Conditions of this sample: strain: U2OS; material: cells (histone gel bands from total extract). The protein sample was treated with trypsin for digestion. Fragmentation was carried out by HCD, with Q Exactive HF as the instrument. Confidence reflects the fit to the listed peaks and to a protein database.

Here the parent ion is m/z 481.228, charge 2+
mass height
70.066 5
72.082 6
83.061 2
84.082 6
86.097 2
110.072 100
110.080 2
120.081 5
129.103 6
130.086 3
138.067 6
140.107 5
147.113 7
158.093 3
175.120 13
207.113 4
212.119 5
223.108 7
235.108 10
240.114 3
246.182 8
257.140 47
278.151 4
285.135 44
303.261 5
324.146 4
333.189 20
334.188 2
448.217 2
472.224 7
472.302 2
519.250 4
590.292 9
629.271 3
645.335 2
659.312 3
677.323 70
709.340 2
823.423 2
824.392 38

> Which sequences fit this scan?
HFSAADASR
Probability: 99%

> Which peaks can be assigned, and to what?
110.072 is immonium H; 120.081 is immonium F; 158.093 is y1-NH3; 175.120 is y1; 207.113 is internal FS-CO; 235.108 is internal FS; 257.140 is a2; 285.135 is b2; 333.189 is y3; 448.217 is y4; 472.224 is parent-H2O++; 519.250 is y5; 590.292 is y6; 629.271 is b6; 659.312 is y7-H2O; 677.323 is y7; 824.392 is y8

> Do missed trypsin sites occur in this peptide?
Count: 0.

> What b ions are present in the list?
b2 and b6.